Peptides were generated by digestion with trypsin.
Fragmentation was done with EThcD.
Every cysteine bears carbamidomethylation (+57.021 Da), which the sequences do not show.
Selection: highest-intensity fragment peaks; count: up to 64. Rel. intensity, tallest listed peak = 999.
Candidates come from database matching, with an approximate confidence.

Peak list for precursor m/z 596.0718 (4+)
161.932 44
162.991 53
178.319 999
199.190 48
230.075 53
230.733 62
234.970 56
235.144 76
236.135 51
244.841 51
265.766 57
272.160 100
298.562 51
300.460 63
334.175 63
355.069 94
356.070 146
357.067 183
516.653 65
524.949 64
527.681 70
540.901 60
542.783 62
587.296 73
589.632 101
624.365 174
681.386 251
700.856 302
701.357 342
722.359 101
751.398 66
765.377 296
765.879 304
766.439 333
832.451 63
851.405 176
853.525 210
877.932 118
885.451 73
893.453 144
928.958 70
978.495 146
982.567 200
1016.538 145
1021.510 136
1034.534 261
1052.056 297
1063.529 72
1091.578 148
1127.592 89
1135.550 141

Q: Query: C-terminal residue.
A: Lysine (K).

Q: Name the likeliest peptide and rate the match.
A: VYAAYHEAVNHKEQPTVILAK
Confidence in the match: 0.99

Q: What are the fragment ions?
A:
853.525  z8
982.567  z9
624.365  z11^2+
681.386  z12^2+
766.439  z14^2+
1016.538  z18^2+
1052.056  z19^2+
334.175  b3
722.359  c6
851.405  c7
1021.510  c9
1135.550  c10
700.856  c12^2+
765.377  c13^2+
877.932  c15^2+
1034.534  c18^2+
751.398  c20^3+
235.144  a2
701.357  c12^2+ iso1
765.879  c13^2+ iso1

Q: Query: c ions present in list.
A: c6, c7, c9, c10, c12, c13, c15, c18 and c20.